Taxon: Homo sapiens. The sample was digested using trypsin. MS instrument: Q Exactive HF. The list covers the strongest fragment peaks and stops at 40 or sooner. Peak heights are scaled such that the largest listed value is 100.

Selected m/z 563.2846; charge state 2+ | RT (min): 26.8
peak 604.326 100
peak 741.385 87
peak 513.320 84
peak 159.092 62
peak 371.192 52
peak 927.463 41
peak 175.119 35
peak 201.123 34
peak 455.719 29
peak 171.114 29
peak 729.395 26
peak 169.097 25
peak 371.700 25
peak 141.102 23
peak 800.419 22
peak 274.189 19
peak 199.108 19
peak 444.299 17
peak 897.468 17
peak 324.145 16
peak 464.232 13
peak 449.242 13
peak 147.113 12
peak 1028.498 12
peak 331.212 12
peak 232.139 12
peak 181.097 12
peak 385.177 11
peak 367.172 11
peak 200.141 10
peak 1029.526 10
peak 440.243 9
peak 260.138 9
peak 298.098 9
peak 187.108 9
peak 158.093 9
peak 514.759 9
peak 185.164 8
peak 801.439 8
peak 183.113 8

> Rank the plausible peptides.
1. PTWHC(+57.02)IVGR (0.99)

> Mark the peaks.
{"y1-NH3": 158.09, "W immonium": 159.09, "a2": 171.11, "y1": 175.12, "b2-H2O": 181.10, "b2": 199.11, "y2": 232.14, "int(HC(+57.02))": 298.10, "int(WH)": 324.15, "y3": 331.21, "b3-H2O": 367.17, "y6^2": 371.19, "y4": 444.30, "y7-NH3^2": 455.72, "y7^2": 464.23, "y8^2": 514.76, "y5": 604.33, "y6": 741.39, "y7": 927.46, "y8": 1028.50}

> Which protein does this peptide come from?
Dynein light chain 1, cytoplasmic (DYNLL1, P63167), residues 52 to 60; it is shared, with other genes numbering 1.

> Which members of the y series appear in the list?
y1, y2, y3, y4, y5, y6, y7 and y8.